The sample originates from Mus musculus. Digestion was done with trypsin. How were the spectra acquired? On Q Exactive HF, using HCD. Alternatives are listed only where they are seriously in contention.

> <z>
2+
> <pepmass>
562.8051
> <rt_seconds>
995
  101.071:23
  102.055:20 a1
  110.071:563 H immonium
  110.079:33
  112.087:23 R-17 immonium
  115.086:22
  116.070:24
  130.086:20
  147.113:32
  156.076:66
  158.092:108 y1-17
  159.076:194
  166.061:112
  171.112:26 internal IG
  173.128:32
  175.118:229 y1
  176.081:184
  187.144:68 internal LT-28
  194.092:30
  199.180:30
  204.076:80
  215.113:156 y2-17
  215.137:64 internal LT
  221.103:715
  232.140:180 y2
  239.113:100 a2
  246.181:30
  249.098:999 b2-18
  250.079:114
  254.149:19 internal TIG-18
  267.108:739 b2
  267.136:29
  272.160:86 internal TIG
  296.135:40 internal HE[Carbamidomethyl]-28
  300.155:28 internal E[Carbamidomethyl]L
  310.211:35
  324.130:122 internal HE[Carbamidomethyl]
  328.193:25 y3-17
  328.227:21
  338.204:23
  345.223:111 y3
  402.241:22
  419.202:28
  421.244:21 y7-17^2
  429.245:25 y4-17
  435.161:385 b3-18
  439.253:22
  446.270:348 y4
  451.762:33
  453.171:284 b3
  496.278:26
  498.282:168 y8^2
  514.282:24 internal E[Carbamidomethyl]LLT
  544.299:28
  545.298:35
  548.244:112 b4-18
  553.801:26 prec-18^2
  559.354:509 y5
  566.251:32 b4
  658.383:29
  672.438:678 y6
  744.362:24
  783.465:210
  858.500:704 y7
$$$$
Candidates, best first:
1) EHE[Carbamidomethyl]LLTIGR - high, 90%
Modified residues: carbamidomethylation on E3; Theoretical neutral mass: 1123.5986 Da; Precursor error: -2.6 ppm; Bond coverage: 8 of 8; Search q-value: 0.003; Protein match: NACHT, LRR and PYD domains-containing protein 3 (Nlrp3, Q8R4B8); Order not fixed by the main ion series: none